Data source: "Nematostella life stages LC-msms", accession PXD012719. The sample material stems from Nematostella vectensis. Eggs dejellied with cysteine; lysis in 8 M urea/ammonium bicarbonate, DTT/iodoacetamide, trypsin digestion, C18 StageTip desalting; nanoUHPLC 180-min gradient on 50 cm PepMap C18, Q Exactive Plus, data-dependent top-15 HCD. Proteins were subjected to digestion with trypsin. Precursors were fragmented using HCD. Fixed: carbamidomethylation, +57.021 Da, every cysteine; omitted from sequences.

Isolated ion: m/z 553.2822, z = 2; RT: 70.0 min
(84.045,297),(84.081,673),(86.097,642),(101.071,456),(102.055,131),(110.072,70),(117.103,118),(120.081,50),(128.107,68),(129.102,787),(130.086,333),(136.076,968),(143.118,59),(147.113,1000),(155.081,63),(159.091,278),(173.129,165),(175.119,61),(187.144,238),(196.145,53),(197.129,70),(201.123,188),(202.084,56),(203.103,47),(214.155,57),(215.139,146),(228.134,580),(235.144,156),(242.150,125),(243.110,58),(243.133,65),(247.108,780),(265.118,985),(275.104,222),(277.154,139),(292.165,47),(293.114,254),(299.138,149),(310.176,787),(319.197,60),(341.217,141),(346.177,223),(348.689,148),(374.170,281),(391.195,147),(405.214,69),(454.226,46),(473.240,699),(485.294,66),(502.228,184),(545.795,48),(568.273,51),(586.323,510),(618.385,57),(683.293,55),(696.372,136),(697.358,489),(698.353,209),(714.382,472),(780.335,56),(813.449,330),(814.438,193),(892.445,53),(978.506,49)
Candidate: EYVQIYYK - 99%
Mass error: +0.6 ppm; Share of listed intensity explained: 73%; Measured neutral mass: 1104.550 Da
Interpreted peaks:
  147.113 y1
  310.176 y2
  473.240 y3
  586.323 y4
  714.382 y5
  813.449 y6
  293.114 b2
  129.102 y1-H2O
  130.086 y1-NH3
  292.165 y2-H2O
  697.358 y5-NH3
  275.104 b2-H2O
  374.170 b3-H2O
  502.228 b4-H2O
  102.055 a1
  265.118 a2
  214.155 int QI-CO
  228.134 int VQ
  242.150 int QI
  277.154 int IY
  341.217 int VQI
  391.195 int YVQ
  405.214 int QIY
  568.273 int QIYY
  84.045 Imm-E-H2O
  84.081 Imm-K-NH3
  86.097 Imm-L/I
  101.071 Imm-Q
  136.076 Imm-Y